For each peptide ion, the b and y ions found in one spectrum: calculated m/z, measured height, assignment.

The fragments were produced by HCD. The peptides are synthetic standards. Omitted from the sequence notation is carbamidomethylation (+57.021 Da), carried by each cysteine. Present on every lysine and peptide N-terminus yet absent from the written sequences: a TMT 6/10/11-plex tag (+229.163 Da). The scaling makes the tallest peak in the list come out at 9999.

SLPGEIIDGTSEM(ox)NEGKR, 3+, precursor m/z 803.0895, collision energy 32
(175.12 1666) "y1+"
(295.20 3332) "y3++"
(317.20 5000) "b1+"
(430.29 9999) "b2+"
(490.26 1666) "y6++"
(677.34 9999) "y10++"
(713.40 3332) "b5+"
(826.49 3332) "b6+"
(989.49 3332) "y16++"
(1054.60 5000) "b8+"

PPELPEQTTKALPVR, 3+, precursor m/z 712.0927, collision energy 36
(175.12 9999) "y1+"
(371.24 5000) "y3+"
(484.32 1666) "y4+"
(553.32 8334) "b3+"
(555.36 1666) "y5+"
(557.86 833) "y8++"
(621.89 3332) "y9++"
(666.40 9164) "b4+"
(734.94 6664) "y11++"
(790.46 2500) "b10++"
(791.48 3332) "y12++"
(825.98 5000) "b11++"
(856.00 833) "y13++"
(882.52 5000) "b12++"
(892.50 2500) "b6+"
(904.53 5834) "y14++"
(980.58 1666) "b14++"
(1013.67 833) "y7+"
(1468.87 2500) "y11+"

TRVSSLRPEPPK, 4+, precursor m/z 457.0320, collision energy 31
(237.17 300) "y2++"
(244.16 900) "b2++"
(285.69 1999) "y3++"
(337.21 100) "b4++"
(343.88 900) "b7+++"
(376.23 200) "b8+++"
(376.28 1999) "y1+"
(380.73 300) "b5++"
(398.74 100) "y5++"
(413.91 100) "y9+++"
(419.25 9999) "b9+++"
(437.27 500) "b6++"
(451.60 400) "b10+++"
(473.33 3501) "y2+"
(483.95 200) "b11+++"
(515.32 600) "b7++"
(533.33 500) "y7++"
(570.38 4199) "y3+"
(576.85 600) "y8++"
(620.37 3000) "y9++"
(628.37 500) "b9++"
(669.90 600) "y10++"
(796.48 200) "y5+"

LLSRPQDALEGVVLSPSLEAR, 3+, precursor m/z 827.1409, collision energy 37
(175.12 3501) "y1+"
(246.16 6201) "y2+"
(336.69 800) "y6++"
(343.25 1600) "b1+"
(350.24 1200) "b4++"
(375.20 400) "y3+"
(380.20 200) "y7++"
(398.77 100) "b5++"
(456.34 1100) "b2+"
(462.80 500) "b6++"
(488.28 400) "y4+"
(520.31 9501) "b7++"
(543.37 600) "b3+"
(555.83 1800) "b8++"
(575.31 700) "y5+"
(612.37 1899) "b9++"
(672.37 4399) "y6+"
(676.89 4799) "b10++"
(699.47 400) "b4+"
(705.40 9101) "b11++"
(754.94 9999) "b12++"
(759.40 5200) "y7+"
(804.47 8500) "b13++"
(861.01 3300) "b14++"
(872.48 5400) "y8+"
(904.53 2600) "b15++"
(924.58 100) "b6+"
(971.55 3999) "y9+"
(996.57 400) "b17++"
(1012.54 600) "y19++"
(1039.61 800) "b7+"
(1053.11 100) "b18++"
(1069.08 1400) "y20++"
(1070.62 800) "y10+"
(1110.65 400) "b8+"
(1117.63 600) "b19++"
(1127.64 3601) "y11+"
(1153.15 600) "b20++"
(1223.73 300) "b9+"
(1256.68 1500) "y12+"
(1352.77 500) "b10+"
(1369.77 600) "y13+"
(1409.80 700) "b11+"
(1440.81 2600) "y14+"
(1508.86 600) "b12+"
(1555.83 200) "y15+"
(1607.93 300) "b13+"
(1721.02 100) "b14+"
(1780.94 500) "y17+"
(1808.05 100) "b15+"

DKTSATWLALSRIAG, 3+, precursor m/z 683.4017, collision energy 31
(147.08 600) "y2+"
(345.20 1300) "b1+"
(351.73 700) "b2++"
(402.26 1300) "b3++"
(416.26 600) "y4+"
(445.77 2600) "b4++"
(481.29 3501) "b5++"
(503.29 1999) "y5+"
(531.81 7201) "b6++"
(616.38 3601) "y6+"
(624.85 8998) "b7++"
(681.40 9999) "b8++"
(687.41 8598) "y7+"
(716.91 8398) "b9++"
(773.46 1999) "b10++"
(800.50 4599) "y8+"
(816.97 700) "b11++"
(852.50 1800) "y14++"
(986.58 1899) "y9+"
(1087.63 1200) "y10+"
(1158.66 600) "y11+"

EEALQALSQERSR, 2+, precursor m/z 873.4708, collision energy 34
(175.12 5000) "y1+"
(262.15 3193) "y2+"
(359.21 6943) "b1+"
(418.25 4582) "y3+"
(488.26 8886) "b2+"
(547.29 695) "y4+"
(559.29 6386) "b3+"
(629.85 2500) "y11++"
(672.38 5556) "b4+"
(694.37 4860) "y12++"
(742.90 1805) "b11++"
(762.39 972) "y6+"
(786.41 4582) "b12++"
(800.44 9999) "b5+"
(871.47 4167) "b6+"
(946.51 1944) "y8+"
(984.56 2639) "b7+"
(1071.59 1389) "b8+"
(1074.57 1666) "y9+"
(1199.65 1111) "b9+"
(1258.69 972) "y11+"
(1571.82 1389) "b12+"